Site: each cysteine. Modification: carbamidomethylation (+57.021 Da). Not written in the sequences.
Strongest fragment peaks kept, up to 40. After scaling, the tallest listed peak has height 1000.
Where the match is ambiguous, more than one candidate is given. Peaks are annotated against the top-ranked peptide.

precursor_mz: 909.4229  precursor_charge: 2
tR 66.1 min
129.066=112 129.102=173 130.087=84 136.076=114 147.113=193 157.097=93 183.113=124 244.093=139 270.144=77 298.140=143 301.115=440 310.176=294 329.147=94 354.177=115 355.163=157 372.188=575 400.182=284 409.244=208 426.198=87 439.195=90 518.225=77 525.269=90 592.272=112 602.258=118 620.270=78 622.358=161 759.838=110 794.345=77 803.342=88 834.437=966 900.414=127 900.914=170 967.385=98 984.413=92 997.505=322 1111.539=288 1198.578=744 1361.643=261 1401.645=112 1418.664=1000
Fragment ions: b(2) 129.066 | y(1)-H2O 129.102 | y(1)-NH3 130.087 | imm. Y 136.076 | y(1) 147.113 | int(GV) 157.097 | b(3) 244.093 | b(4) 301.115 | y(2) 310.176 | int(DNV) 329.147 | a(5) 372.188 | b(5) 400.182 | y(3) 409.244 | int(PDNV) 426.198 | b(6)-H2O 439.195 | int(PDNVV) 525.269 | a(7) 592.272 | b(7)-H2O 602.258 | b(7) 620.270 | y(5) 622.358 | b(9)-H2O 803.342 | y(7) 834.437 | prec-H2O²⁺ 900.414 | prec-NH3²⁺ 900.914 | b(10)-NH3 967.385 | b(10) 984.413 | y(8) 997.505 | y(9) 1111.539 | y(10) 1198.578 | y(11) 1361.643 | y(12)-NH3 1401.645 | y(12) 1418.664
Peptide: GAN(deam)GVGYSNYPDNVVYK (prob. 0.98)
Modified residues: deamidation on N3
Mass error: +2.4 ppm
Explained intensity: 90%
Bond coverage: 13 of 16
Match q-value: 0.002
Protein: pyruvate carboxylase (WBGene00118450, A0A2A6BWF1)
Protein's organism: Pristionchus pacificus
Measured neutral mass: 1816.831 Da
Residues whose order the peaks leave open: G1-A2, P11-D12, N13-V14

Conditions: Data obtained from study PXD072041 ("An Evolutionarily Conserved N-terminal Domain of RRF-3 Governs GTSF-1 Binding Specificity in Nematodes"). Species in the dataset: Caenorhabditis briggsae and Pristionchus pacificus. Sample conditions: material: whole animals (gravid adults); genotype: wild type; treatment: IgG control (rabbit IgG); time: adult; extract: immunoprecipitation. The digest was prepared with trypsin. Instrument: Q Exactive Plus; fragmentation: HCD.